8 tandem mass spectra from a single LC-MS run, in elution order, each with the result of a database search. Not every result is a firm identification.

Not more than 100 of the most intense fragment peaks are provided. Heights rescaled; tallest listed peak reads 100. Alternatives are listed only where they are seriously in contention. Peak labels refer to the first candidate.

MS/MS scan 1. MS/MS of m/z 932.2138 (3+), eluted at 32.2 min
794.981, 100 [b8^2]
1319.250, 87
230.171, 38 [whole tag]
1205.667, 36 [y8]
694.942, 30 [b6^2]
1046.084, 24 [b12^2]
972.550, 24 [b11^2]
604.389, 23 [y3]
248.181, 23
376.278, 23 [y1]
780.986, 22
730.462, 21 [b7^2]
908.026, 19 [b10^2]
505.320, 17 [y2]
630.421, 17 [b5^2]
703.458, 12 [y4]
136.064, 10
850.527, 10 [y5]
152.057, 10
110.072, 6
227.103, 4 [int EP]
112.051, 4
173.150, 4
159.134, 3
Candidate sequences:
1. (+229.16)-SK(+229.16)K(+229.16)VEEAEPEEFVVEK(+229.16) selected as M+1 [confident, 99%]
Mods: a TMT 6/10/11-plex tag on the N-terminus, a TMT 6/10/11-plex tag on K2, a TMT 6/10/11-plex tag on K3 and a TMT 6/10/11-plex tag on K16 | Formula: C115[13C]16H213N23[15N]4O38 | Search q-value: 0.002 | From protein: Chromobox protein homolog 3 (CBX3, Q13185)

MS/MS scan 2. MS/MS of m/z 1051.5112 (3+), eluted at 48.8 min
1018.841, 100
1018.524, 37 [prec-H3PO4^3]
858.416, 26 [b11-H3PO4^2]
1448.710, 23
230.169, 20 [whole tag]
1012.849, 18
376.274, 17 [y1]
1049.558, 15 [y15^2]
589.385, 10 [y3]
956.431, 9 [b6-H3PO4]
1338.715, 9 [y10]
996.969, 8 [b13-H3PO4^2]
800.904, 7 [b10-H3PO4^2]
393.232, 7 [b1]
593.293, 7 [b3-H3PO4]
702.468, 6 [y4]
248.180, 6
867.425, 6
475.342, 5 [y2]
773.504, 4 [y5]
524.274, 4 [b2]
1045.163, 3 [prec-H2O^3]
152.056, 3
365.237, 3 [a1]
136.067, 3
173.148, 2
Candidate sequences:
1. (+229.16)-YMS(+79.97)FTDK(+229.16)SAEDYNSSNALNVK(+229.16) selected as M+1 [probable, 95%]
Mods: a TMT 6/10/11-plex tag on the N-terminus, phosphorylation on S3, a TMT 6/10/11-plex tag on K7 and a TMT 6/10/11-plex tag on K21 | Formula: C126[13C]12H215N29[15N]3O47PS | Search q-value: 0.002 | From protein: Serine/threonine-protein kinase PAK 1 (PAK1, Q13153)

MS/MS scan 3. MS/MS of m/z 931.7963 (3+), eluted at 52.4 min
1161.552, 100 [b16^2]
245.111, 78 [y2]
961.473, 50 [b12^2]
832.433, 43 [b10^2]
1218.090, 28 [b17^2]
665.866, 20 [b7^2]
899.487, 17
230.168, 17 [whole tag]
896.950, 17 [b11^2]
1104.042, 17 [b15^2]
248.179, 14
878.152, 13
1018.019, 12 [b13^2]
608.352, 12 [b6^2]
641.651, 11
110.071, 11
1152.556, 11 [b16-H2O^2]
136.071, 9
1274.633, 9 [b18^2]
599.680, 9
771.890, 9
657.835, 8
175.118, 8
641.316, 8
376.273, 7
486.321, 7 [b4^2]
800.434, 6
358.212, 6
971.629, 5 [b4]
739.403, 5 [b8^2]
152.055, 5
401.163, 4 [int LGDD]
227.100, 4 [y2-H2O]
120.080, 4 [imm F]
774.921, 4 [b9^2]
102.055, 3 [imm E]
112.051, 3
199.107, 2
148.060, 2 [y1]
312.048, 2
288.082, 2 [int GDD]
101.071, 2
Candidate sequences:
1. (+229.16)-K(+229.16)RIDEDDFADEELGDDLLPE selected as M+1 [confident, 99%]
Mods: a TMT 6/10/11-plex tag on the N-terminus and a TMT 6/10/11-plex tag on K1 | Formula: C115[13C]8H192N26[15N]2O45 | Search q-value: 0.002 | From protein: Intraflagellar transport protein 88 homolog (IFT88, Q13099)

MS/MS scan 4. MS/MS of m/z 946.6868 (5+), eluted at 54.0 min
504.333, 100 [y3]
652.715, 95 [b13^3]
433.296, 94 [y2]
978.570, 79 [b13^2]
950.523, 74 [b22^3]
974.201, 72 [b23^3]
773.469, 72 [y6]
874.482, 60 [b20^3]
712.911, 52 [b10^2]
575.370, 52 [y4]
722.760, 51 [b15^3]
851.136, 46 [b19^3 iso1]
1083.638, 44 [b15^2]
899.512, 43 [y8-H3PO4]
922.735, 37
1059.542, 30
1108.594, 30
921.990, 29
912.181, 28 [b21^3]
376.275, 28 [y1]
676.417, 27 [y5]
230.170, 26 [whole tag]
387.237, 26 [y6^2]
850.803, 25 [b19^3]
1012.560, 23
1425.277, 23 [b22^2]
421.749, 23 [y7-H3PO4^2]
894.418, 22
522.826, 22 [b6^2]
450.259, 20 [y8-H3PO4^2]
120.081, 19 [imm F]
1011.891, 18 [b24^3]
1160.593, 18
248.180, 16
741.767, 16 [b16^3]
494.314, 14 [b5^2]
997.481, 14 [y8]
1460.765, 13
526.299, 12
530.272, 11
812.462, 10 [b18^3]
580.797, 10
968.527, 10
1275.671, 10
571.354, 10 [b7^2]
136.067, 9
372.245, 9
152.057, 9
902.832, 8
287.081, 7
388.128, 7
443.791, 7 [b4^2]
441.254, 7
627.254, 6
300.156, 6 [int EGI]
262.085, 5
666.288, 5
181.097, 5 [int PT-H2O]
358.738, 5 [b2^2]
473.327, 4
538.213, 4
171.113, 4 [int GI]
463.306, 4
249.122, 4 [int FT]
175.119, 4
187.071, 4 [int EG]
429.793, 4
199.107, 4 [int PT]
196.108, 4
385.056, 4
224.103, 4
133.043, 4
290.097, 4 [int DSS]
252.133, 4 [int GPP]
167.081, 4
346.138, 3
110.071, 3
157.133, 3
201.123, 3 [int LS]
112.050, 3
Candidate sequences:
1. [+229.1629]-K[+229.1629]EGITGPPADSSK[+229.1629]PIGPDDAIDALSSDFTC[+58.0055]GS[+79.9663]PTAAGK[+229.1629] selected as M+1 [probable, 90%]
From protein: Calpastatin (CAST, P20810)

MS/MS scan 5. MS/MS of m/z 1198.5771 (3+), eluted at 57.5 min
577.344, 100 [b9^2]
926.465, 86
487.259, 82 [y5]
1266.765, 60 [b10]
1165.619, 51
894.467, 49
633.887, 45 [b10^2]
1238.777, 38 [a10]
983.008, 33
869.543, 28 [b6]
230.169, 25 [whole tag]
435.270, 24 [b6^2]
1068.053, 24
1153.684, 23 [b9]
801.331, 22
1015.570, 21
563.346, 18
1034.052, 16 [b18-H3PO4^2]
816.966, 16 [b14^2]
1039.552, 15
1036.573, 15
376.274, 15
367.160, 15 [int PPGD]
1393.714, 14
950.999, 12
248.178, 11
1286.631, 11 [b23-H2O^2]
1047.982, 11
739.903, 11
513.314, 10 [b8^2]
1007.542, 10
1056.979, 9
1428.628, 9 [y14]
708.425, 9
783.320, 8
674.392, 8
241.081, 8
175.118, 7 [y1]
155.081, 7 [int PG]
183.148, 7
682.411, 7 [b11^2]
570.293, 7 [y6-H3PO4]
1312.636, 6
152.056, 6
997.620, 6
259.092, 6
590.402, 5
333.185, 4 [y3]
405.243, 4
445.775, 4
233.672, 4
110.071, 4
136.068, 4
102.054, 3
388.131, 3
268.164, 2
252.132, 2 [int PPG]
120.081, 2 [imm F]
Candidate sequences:
1. (+229.16)-RVVLGDGVQLPPGDYSTT(+79.97)PGGTLFSTT(+79.97)PGGTR selected as M+1 [possible, 40%]
2. (+229.16)-RVVLGDGVQLPPGDYS(+79.97)TTPGGTLFSTT(+79.97)PGGTR selected as M+1 [unlikely, 25%]
3. (+229.16)-RVVLGDGVQLPPGDYST(+79.97)TPGGTLFSTT(+79.97)PGGTR selected as M+1 [unlikely, 10%]
4. another sequence or form [unlikely, 25%]
These differ only in where the modification sits.

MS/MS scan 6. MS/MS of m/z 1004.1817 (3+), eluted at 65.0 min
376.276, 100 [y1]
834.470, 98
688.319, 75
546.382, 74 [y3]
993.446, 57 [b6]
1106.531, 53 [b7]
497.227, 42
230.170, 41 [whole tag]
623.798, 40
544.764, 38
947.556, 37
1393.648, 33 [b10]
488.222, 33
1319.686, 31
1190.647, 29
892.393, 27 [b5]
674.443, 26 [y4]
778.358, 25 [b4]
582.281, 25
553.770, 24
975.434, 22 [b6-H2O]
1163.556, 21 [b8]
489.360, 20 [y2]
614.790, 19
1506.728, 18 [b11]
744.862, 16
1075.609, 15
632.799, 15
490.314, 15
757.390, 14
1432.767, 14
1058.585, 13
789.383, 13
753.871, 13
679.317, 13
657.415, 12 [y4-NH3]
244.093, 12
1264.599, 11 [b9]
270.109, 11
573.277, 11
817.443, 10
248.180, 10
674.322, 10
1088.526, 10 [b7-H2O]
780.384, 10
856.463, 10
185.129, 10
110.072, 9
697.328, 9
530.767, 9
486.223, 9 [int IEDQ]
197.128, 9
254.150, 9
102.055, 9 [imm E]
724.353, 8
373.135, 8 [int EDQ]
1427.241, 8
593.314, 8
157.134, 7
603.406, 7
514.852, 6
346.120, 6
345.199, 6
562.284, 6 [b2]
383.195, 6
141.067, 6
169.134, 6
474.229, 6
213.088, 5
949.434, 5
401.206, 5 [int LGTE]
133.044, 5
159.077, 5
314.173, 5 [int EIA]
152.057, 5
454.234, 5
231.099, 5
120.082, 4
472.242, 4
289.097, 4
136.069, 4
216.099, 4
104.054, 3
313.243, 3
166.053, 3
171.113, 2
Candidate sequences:
1. [+229.1629]-W[+31.9898]NTDNTLGTEIAIEDQIC[+58.0055]QGLK[+229.1629] [possible, 40%]
2. another sequence or form [possible, 60%]

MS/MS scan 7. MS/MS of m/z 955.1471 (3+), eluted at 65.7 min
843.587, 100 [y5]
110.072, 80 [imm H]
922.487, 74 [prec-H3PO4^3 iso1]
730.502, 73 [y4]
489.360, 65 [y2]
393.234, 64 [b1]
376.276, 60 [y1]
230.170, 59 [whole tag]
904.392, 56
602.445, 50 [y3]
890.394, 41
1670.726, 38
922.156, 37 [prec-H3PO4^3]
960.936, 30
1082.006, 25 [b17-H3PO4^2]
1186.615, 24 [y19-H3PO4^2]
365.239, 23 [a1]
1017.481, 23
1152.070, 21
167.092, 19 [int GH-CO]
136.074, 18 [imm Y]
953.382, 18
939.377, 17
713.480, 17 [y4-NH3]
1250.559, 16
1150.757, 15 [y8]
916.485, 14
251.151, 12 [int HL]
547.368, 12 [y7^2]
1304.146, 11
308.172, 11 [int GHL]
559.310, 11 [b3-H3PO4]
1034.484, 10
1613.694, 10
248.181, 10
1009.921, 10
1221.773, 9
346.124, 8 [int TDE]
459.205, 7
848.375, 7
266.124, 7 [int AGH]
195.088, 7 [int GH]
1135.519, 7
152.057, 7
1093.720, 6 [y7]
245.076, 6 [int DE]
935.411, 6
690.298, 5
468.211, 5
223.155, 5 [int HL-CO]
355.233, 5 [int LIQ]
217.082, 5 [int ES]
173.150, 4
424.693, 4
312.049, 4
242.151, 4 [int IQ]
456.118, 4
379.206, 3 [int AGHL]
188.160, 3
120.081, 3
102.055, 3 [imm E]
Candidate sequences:
1. [+229.1629]-YPS[+79.9663]C[+58.0055]ESVTDEYAGHLIQILK[+229.1629] selected as M+1 [possible, 55%]
2. [+229.1629]-YPSC[+58.0055]ES[+79.9663]VTDEYAGHLIQILK[+229.1629] selected as M+1 [unlikely, 30%]
3. another sequence or form [unlikely, 15%]
These differ only in where the modification sits.
From protein: A-kinase anchor protein 11 (AKAP11, Q9UKA4)

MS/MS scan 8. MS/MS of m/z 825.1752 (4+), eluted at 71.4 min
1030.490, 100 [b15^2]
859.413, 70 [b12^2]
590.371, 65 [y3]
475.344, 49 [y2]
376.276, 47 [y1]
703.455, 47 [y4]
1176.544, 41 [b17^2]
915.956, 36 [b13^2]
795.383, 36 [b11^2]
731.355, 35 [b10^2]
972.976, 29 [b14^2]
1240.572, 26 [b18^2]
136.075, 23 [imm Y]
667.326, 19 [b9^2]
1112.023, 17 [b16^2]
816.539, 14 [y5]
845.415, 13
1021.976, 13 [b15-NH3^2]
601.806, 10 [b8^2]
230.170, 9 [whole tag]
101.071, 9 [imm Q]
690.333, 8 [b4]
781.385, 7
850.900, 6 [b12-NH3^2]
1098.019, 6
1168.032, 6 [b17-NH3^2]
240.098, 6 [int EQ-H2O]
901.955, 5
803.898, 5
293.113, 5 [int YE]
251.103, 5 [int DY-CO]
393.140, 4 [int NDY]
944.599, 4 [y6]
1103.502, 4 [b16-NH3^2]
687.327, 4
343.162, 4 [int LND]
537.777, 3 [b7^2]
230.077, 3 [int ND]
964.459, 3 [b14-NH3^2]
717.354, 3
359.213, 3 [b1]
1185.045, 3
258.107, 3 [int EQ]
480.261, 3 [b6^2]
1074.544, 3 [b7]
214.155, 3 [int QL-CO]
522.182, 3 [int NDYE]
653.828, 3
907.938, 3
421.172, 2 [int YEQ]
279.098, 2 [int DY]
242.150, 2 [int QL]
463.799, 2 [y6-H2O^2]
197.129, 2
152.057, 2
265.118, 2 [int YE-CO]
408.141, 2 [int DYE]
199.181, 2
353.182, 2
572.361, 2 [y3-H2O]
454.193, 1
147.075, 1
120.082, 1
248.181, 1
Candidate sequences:
1. (+229.16)-EMAEIRDQMQQQLNDYEQLLDVK(+229.16) selected as M+2 [confident, 99%]
Mods: a TMT 6/10/11-plex tag on the N-terminus and a TMT 6/10/11-plex tag on K23 | Formula: C135[13C]8H233N35[15N]2O47S2 | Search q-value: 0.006 | From protein: Lamin-B1 (LMNB1, P20700)

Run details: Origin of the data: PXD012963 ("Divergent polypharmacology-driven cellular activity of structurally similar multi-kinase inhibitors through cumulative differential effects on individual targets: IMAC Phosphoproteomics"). The sample was prepared from Homo sapiens. The study compares two structurally related multi-kinase inhibitors, foretinib and cabozantinib, in lung cancer cells to explain their different anticancer activity. This dataset holds IMAC phosphoproteomics of H1155 cells treated with either drug or DMSO in duplicate, with all six samples combined in one TMT 6-plex pool and split into fractions. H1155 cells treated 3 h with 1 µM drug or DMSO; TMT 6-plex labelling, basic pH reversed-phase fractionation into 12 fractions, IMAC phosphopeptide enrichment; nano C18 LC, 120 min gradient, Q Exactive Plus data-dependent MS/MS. Enzymatic digestion was performed using trypsin.